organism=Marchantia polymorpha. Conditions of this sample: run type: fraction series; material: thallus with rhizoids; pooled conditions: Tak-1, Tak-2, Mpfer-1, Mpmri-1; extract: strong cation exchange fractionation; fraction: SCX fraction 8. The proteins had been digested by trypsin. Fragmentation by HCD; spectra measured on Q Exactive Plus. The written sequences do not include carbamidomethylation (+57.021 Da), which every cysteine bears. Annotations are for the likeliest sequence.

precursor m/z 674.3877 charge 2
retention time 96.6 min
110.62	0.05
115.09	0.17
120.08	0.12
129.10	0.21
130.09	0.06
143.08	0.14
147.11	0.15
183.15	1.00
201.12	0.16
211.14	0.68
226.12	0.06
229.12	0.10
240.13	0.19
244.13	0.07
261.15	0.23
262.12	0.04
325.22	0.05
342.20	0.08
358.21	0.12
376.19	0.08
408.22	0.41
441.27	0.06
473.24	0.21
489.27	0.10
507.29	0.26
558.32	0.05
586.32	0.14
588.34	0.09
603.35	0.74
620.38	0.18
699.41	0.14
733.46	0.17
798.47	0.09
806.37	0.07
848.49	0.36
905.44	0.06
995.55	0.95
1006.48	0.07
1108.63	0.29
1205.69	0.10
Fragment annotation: {"147.11": "y1", "261.15": "y2", "408.22": "y3", "507.29": "y4", "620.38": "y5", "733.46": "y6", "848.49": "y7", "995.55": "y8", "1108.63": "y9", "1205.69": "y10", "603.35": "y10²⁺", "143.08": "b2", "240.13": "b3", "129.10": "y1-H2O", "130.09": "y1-NH3", "244.13": "y2-NH3", "489.27": "y8-H2O²⁺", "115.09": "a2", "183.15": "internal PL-CO", "201.12": "internal DL-CO", "211.14": "internal PL", "229.12": "internal DL", "262.12": "internal FN", "342.20": "internal DLL", "358.21": "internal PLF", "376.19": "internal LFD", "441.27": "internal DLLV", "473.24": "internal PLFD", "586.32": "internal PLFDL", "699.41": "internal PLFDLL", "120.08": "immonium F"}
Sequence: AAPLFDLLVFNK
P(correct): 99%
Modifications: none; Explained intensity: 93%; Bond coverage: 10 of 11; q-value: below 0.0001; Neutral mass: 1346.761 Da